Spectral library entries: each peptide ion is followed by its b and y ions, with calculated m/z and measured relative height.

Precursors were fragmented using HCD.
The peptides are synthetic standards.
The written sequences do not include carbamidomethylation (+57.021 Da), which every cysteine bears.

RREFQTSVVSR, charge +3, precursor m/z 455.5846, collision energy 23
157.108 84 b2++
175.119 658 y1
221.630 999 b3++
262.151 94 y2
359.193 441 b5++
361.219 541 y3
453.233 261 b7++
460.288 367 y4
502.767 280 b8++
552.301 882 b9++
595.817 950 b10++
648.367 372 y6
923.495 294 y8

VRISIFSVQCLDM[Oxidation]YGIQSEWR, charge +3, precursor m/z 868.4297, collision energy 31
175.119 187 y1
256.177 48 b2
361.198 337 y2
456.293 91 b4
490.241 57 y3
569.377 183 b5
577.273 454 y4
595.821 152 b10++
705.331 596 y5
709.877 77 b12++
716.445 294 b6
783.394 82 b13++
803.477 348 b7
818.416 219 y6
875.437 999 y7
902.546 496 b8
1030.604 467 b9
1038.500 503 y8
1185.536 194 y9
1190.635 146 b10
1300.563 310 y10
1303.719 96 b11
1413.647 145 y11
1418.746 180 b12
1565.781 107 b13

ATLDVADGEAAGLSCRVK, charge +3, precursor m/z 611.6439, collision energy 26
147.113 11 y1
173.092 210 b2
401.203 102 b4
481.266 20 y9++
500.271 42 b5
574.298 156 y11++
631.812 208 y12++
649.345 13 y5
667.330 809 y13++
716.864 459 y14++
774.378 999 y15++
819.451 54 y7
830.920 877 y16++
881.444 20 y17++
890.488 50 y8
961.525 23 y9

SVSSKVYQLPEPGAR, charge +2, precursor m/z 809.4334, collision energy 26
175.119 59 y1
187.108 108 b2
274.140 39 b3
361.172 48 b4
400.230 516 y4
489.267 181 b5
588.335 494 b6
626.326 969 y6
629.351 131 y11++
672.867 133 y12++
716.383 456 y13++
739.410 321 y7
751.398 197 b7
867.468 368 y8
879.457 132 b8
992.541 338 b9
1030.532 999 y9
1129.600 593 y10
1218.636 247 b11
1257.695 78 y11
1344.727 44 y12
1431.759 51 y13

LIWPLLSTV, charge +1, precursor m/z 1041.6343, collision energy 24
413.255 60 b3
510.307 167 b4
623.392 174 b5
629.387 999 y6
736.476 554 b6
815.466 557 y7
823.508 148 b7
924.555 146 b8

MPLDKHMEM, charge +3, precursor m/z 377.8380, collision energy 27
150.058 371 y1
279.101 74 y2
361.686 93 b6++
395.665 24 y6++
410.141 35 y3
427.207 39 b7++
452.207 113 y7++
491.728 107 b8++
500.733 999 y8++
547.200 175 y4
675.295 113 y5
722.365 150 b6
790.322 413 y6
903.406 337 y7

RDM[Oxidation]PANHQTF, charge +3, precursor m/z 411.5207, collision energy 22
166.086 497 y1
210.089 265 b3++
267.134 130 y2
272.135 87 b2
294.134 80 b5++
419.171 935 b3
419.685 86 b7++
483.714 362 b8++
534.238 999 b9++
646.294 385 y5
701.304 81 b6
814.384 97 y7

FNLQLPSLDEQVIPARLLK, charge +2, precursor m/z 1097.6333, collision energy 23
262.119 113 b2
375.203 123 b3
503.261 226 b4
616.345 402 b5
697.472 782 y6
789.964 221 y14++
810.556 110 y7
846.506 173 y15++
910.536 150 y16++
913.514 71 b8
967.078 166 y17++
968.039 87 b17++
1024.581 157 b18++
1028.541 150 b9
1037.683 52 y9
1166.726 252 y10
1281.753 81 y11
1384.711 58 b12
1497.795 237 b13
1578.921 999 y14
1692.005 112 y15

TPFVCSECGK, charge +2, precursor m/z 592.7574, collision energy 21
147.113 41 y1
199.108 248 b2
204.134 57 y2
346.176 298 b3
364.165 95 y3
370.639 39 y6++
420.173 14 y7++
445.245 285 b4
493.208 37 y4
493.707 781 y8++
542.234 999 y9++
580.240 198 y5
605.275 76 b5
692.307 23 b6
740.270 819 y6
821.350 56 b7
839.339 374 y7
981.380 45 b8
986.407 425 y8
1038.402 23 b9
1083.460 37 y9

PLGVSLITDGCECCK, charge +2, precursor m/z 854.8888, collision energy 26
147.113 90 y1
211.144 340 b2
268.166 534 b3
307.143 108 y2
367.234 625 b4
454.266 230 b5
467.174 128 y3
567.350 332 b6
596.217 81 y4
671.775 38 y11++
680.434 346 b7
749.820 83 y13++
756.247 68 y5
806.362 88 y14++
813.269 498 y6
896.509 143 b9
928.296 348 y7
1029.343 999 y8
1142.427 671 y9
1255.512 272 y10
1342.544 780 y11
1441.612 49 y12
1498.633 370 y13

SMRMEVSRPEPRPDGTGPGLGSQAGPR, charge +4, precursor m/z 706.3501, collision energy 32
175.119 220 y1
219.080 89 b2
272.172 84 y2
308.164 36 y6++
329.193 173 y3
375.181 123 b3
400.230 291 y4
470.254 182 y10++
486.243 53 b12+++
489.236 398 b8++
498.765 28 y11++
506.221 28 b4
528.289 154 y5
537.763 54 b9++
556.936 511 b14+++
575.943 35 b15+++
602.284 581 b10++
615.321 227 y6
635.264 243 b5
672.342 999 y7
679.991 37 b19+++
730.045 101 y22+++
734.332 100 b6
773.060 47 y23+++
785.426 164 y8
810.416 512 y17++
816.740 46 y24+++
821.364 72 b7
842.448 315 y9
883.427 56 b26+++
923.464 230 y19++
939.501 181 y10
996.522 118 y11
1154.591 407 y13
1366.671 62 y15

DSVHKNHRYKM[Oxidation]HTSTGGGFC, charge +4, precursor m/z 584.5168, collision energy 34
179.048 999 y1
203.066 14 b2
326.117 52 y2
383.138 2 y3
439.194 32 b4
487.749 8 b8++
517.253 3 b12+++
550.935 6 b13+++
567.289 14 b5
569.281 7 b9++
579.946 6 b14+++
613.629 20 b15+++
632.636 32 b16+++
632.958 26 y16+++
651.643 43 b17+++
670.650 369 b18+++
681.331 23 b6
711.667 15 y18+++
719.673 126 b19+++
775.376 8 b12++
818.390 6 b7
825.900 5 b13++
869.416 5 b14++
948.450 9 b16++
974.492 20 b8
976.961 5 b17++
1005.472 99 b18++